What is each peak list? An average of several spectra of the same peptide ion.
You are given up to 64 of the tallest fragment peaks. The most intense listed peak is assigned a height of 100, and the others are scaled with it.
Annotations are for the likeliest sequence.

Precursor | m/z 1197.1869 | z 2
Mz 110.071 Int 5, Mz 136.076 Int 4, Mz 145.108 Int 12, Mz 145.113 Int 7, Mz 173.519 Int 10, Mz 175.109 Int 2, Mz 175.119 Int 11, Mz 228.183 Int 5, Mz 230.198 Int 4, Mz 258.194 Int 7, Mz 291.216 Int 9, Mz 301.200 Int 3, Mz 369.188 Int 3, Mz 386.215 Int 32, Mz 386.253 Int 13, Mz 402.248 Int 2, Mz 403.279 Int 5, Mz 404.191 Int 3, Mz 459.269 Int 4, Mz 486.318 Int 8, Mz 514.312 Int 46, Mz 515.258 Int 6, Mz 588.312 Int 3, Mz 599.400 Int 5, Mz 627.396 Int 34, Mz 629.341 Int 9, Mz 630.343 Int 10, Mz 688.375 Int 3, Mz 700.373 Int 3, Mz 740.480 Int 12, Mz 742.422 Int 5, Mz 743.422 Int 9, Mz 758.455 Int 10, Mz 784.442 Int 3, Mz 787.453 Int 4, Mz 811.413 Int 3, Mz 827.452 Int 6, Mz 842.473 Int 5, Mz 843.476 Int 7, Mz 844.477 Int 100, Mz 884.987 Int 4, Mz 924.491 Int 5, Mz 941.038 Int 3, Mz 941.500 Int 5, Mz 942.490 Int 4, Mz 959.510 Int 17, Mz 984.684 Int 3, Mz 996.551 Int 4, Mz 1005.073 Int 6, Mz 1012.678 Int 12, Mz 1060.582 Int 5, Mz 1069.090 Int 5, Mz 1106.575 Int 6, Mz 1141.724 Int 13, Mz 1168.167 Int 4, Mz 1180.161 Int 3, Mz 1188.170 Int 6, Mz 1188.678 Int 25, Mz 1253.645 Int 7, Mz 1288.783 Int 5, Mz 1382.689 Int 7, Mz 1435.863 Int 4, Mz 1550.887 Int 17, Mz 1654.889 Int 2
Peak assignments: y6 = 844.477; b3 = 514.312; b4 = 627.396; y3 = 386.215; precursor-NH3++ = 1188.678; b2 = 386.253; b7 = 1141.724; b6 = 1012.678; whole tag = 145.108; b5 = 740.480; y1 = 175.119; a3 = 486.318; b1 = 258.194; y11++ = 827.452; y4 = 515.258; y7-NH3 = 941.500; a4 = 599.400; b8 = 1288.783; b9 = 1435.863; internal GK[iTRAQ4plex]E = 459.269; a1 = 230.198; y7-NH3 iso1 = 942.490; y5 = 787.453; y3-NH3 = 369.188; a6 = 984.684; internal K[iTRAQ4plex]E = 402.248
Possible identities:
1. [iTRAQ4plex]-IQQIIK[iTRAQ4plex]EFFNGK[iTRAQ4plex]EPNR, firm, 99%
Molecular formula: C101[13C]9H177N28[15N]3O28
Share of listed intensity explained: 63%

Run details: Origin (species): Plasmodium falciparum. Tandem mass spectra were obtained by HCD.